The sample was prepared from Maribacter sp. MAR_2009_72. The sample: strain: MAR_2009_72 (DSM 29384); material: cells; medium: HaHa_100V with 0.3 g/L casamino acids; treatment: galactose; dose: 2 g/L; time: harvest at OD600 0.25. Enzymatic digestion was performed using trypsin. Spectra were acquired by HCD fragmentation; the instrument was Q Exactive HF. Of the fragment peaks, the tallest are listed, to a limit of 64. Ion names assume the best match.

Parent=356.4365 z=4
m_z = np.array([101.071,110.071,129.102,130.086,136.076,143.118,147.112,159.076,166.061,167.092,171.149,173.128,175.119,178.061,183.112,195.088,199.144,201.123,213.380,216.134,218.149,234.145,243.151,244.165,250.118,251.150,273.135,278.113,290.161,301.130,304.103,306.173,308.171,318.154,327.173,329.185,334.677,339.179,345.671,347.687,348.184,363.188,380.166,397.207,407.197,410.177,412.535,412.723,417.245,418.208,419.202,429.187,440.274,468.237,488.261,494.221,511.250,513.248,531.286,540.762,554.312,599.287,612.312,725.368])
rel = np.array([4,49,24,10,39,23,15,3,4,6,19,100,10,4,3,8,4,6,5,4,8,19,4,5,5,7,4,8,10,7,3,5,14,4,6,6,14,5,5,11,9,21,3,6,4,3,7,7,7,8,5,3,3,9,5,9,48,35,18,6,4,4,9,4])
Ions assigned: 147.112 [y1], 218.149 [y2], 417.245 [y4], 531.286 [y5], 334.677 [y6^2], 725.368 [y7], 363.188 [y7^2], 412.723 [y8^2], 418.208 [y11^3], 308.171 [b3], 599.287 [b5], 129.102 [y1-H2O], 130.086 [y1-NH3], 201.123 [y2-NH3], 329.185 [y3-NH3], 468.237 [y9-NH3^2], 290.161 [b3-H2O], 143.118 [a2], 380.166 [int. GHNA], 429.187 [int. HYQ], 101.071 [imm(Q)], 110.071 [imm(H)], 136.076 [imm(Y)]
Potential peptides:
#1 GIHYQVGHNAQAK, 99%
PTMs: none; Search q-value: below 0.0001; Observed mass: 1421.717 Da; Order not shown by the fragments: G1-I2, Y4-Q5, A10-Q11